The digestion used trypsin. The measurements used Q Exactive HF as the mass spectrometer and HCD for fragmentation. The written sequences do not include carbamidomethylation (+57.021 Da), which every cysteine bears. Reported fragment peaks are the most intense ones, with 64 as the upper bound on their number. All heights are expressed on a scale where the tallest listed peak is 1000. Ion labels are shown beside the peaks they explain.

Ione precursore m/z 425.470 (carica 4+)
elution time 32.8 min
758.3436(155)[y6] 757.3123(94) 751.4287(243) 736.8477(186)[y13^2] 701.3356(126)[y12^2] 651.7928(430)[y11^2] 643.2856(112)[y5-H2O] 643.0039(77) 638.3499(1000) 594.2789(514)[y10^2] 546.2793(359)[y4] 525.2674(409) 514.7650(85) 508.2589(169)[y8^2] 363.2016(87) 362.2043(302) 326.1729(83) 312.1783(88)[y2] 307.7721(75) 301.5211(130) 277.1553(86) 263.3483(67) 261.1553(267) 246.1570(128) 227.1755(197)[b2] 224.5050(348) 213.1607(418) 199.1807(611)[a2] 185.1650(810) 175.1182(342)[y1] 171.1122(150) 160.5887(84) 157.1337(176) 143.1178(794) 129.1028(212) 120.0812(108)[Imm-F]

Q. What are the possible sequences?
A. {"LLAVDGDRTPDSFHR": "99%"}

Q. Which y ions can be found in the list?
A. y1, y2, y4, y6, y8, y10, y11, y12 and y13.

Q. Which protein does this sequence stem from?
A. Fumarate reductase/succinate dehydrogenase flavoprotein subunit (OGH68_33750, A0ABY6IG16), residues 499 to 513.